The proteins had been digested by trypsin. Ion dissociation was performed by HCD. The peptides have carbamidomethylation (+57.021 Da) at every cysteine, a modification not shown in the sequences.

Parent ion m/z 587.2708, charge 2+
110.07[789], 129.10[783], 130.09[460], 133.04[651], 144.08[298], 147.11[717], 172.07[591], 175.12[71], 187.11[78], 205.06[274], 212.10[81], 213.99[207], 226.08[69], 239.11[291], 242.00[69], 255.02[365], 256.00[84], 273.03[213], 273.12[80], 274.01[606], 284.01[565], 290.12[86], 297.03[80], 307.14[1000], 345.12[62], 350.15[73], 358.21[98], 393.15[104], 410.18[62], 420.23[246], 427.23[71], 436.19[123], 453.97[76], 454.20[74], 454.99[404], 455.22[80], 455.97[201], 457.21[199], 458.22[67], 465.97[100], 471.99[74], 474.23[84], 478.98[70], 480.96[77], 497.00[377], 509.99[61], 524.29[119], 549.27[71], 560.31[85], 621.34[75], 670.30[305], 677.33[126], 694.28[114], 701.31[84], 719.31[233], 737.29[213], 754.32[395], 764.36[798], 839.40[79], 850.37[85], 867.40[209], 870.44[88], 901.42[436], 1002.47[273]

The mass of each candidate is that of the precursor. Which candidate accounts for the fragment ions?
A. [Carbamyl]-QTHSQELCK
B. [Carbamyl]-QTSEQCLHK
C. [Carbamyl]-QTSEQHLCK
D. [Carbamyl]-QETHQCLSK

Which one? A, [Carbamyl]-QTHSQELCK. Matched b and y ions: 12 for A, 5 for B, 9 for C and 3 for D.

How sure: very strong
Peak assignments: 147.11: y1; 307.14: y2; 420.23: y3; 549.27: y4; 677.33: y5; 764.36: y6; 901.42: y7; 1002.47: y8; 172.07: b1; 273.12: b2; 754.32: b6; 867.40: b7; 129.10: y1-H2O; 130.09: y1-NH3; 290.12: y2-NH3; 393.15: b3-NH3; 737.29: b6-NH3; 850.37: b7-NH3; 144.08: a1; 239.11: internal-TH; 458.22: internal-SQEL; 110.07: imm(H); 133.04: imm(C(cam))